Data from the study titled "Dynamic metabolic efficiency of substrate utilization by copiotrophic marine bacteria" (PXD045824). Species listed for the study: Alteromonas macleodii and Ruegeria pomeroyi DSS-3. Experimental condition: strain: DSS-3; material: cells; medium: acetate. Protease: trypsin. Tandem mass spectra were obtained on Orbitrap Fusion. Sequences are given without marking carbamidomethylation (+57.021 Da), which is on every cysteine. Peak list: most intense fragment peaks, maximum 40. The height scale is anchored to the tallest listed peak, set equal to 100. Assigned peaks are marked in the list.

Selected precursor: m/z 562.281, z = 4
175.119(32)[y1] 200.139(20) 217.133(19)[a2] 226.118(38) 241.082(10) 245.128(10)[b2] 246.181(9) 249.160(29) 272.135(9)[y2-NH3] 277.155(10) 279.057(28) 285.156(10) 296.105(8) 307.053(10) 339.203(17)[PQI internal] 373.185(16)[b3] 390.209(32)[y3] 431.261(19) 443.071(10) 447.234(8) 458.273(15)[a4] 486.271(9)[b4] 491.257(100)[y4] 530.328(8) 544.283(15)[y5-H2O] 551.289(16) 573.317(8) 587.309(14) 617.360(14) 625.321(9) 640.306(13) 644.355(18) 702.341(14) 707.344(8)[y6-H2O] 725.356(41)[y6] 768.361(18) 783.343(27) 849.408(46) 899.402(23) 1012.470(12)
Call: FPQIVGPHKEDICYATTNR (0.90)
Modified residues: only the fixed ones; Share of listed intensity explained: 42%; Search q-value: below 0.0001; From protein: 4-hydroxy-3-methylbut-2-enyl diphosphate reductase (ispH, Q5LNJ7); Organism: Ruegeria pomeroyi